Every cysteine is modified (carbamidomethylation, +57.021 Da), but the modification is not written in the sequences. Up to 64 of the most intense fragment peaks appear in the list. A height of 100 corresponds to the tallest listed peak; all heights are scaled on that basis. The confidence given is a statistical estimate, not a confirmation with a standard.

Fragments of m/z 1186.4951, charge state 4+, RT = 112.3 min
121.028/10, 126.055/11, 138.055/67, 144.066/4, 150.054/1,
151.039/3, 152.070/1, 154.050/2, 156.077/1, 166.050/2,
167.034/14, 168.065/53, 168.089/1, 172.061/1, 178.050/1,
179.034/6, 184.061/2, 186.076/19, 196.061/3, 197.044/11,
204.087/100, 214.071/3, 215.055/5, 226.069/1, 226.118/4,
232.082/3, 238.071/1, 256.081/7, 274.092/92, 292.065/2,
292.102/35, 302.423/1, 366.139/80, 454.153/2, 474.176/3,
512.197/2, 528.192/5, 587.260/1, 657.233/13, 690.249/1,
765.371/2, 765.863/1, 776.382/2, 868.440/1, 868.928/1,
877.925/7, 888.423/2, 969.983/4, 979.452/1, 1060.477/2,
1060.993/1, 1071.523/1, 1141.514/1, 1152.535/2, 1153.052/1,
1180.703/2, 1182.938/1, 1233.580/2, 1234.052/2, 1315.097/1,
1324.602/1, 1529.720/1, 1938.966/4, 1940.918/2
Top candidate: ALPQPQN(HexNAc5Hex6Fuc1NeuAc3)VTSLLGCTH
Posterior probability: 90%
Mods: an N-glycan of composition HexNAc5Hex6Fuc1NeuAc3 on N7; Molecular formula: C189H308N30O107S; Monoisotopic mass: 4741.9303 Da; Bonds covered: 5 of 15; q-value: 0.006; Neutral mass: 4741.951 Da; Order taken from the database: A1-L2, P3-V8, T9-L11, G13-T15
Peak assignments:
121.028/10 "none", 126.055/11 "none", 138.055/67 "oxonium HexNAc fragment", 144.066/4 "oxonium HexNAc fragment", 150.054/1 "none",
151.039/3 "none", 152.070/1 "none", 154.050/2 "none", 156.077/1 "y1", 166.050/2 "none",
167.034/14 "none", 168.065/53 "oxonium HexNAc-2H2O", 168.089/1 "none", 172.061/1 "none", 178.050/1 "none",
179.034/6 "none", 184.061/2 "none", 186.076/19 "oxonium HexNAc-H2O", 196.061/3 "none", 197.044/11 "none",
204.087/100 "oxonium HexNAc", 214.071/3 "none", 215.055/5 "none", 226.069/1 "none", 226.118/4 "int PQ",
232.082/3 "none", 238.071/1 "none", 256.081/7 "none", 274.092/92 "oxonium NeuAc-H2O", 292.065/2 "none",
292.102/35 "oxonium NeuAc", 302.423/1 "none", 366.139/80 "oxonium HexHexNAc", 454.153/2 "none", 474.176/3 "y4",
512.197/2 "oxonium HexHexNAcFuc", 528.192/5 "oxonium Hex2HexNAc", 587.260/1 "y5", 657.233/13 "oxonium HexHexNAcNeuAc", 690.249/1 "none",
765.371/2 "none", 765.863/1 "none", 776.382/2 "y14++", 868.440/1 "Y0++", 868.928/1 "none",
877.925/7 "none", 888.423/2 "y8", 969.983/4 "Y1++", 979.452/1 "none", 1060.477/2 "none",
1060.993/1 "none", 1071.523/1 "Y2++", 1141.514/1 "none", 1152.535/2 "none", 1153.052/1 "none",
1180.703/2 "none", 1182.938/1 "none", 1233.580/2 "Y4++", 1234.052/2 "none", 1315.097/1 "none",
1324.602/1 "none", 1529.720/1 "none", 1938.966/4 "Y1", 1940.918/2 "none"

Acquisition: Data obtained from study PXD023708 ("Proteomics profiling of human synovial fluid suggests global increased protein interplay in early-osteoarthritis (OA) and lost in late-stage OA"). Sample species: Homo sapiens. Recorded for this sample: material: synovial fluid; clinical group: knee osteoarthritis. Proteolysis: trypsin. Note that the data were acquired on Q Exactive HF-X with HCD fragmentation.